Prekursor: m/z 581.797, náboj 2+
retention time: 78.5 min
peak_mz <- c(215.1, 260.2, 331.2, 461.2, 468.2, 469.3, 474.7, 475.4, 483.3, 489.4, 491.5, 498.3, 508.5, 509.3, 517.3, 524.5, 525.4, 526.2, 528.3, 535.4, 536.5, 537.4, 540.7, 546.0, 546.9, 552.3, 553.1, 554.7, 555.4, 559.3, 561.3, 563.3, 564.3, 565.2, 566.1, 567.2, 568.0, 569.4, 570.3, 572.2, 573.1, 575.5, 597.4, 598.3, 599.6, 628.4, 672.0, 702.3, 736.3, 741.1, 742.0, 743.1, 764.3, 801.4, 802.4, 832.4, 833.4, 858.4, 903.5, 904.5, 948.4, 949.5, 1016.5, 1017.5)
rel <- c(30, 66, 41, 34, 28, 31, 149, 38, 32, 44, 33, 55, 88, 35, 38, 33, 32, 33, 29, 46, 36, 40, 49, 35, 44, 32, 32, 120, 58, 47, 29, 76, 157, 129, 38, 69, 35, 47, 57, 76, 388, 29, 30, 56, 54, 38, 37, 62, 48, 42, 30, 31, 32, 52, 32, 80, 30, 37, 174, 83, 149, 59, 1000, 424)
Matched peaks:
  1016.5 b9
  1017.5 b9 M+1
  573.1 precursor-H2O++
  903.5 b8
  474.7 y8++
  948.4 y8
  565.2 y5
  904.5 b8 M+1
  832.4 b7
  260.2 y2
  702.3 y6
  949.5 y8 M+1
  570.3 a5
  598.3 b5
  801.4 y7
  331.2 y3
  566.1 y5 M+1
  461.2 b4
  802.4 y7 M+1
  833.4 b7 M+1
  215.1 b2
Potential peptides:
* DVFVHFSAIQ	almost certain, 99%
Modified residues: none; Monoisotopic mass: 1161.5819 Da; Cleavages seen: 7 of 9; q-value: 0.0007; Measured neutral mass: 1161.579 Da; Specificity: one end was not made by the enzyme; Residues whose order the peaks leave open: D1-V2, F6-S7

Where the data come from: Organism of origin: Escherichia coli. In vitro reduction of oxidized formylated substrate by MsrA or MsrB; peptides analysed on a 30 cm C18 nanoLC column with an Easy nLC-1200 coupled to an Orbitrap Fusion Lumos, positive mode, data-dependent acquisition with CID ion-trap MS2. Sample details: method: C18 nanoLC, Orbitrap Fusion Lumos, positive mode, DDA CID. For digestion, trypsin was used. Fragmentation = CID. Low-resolution MS/MS; allow 0.5 m/z on fragment masses.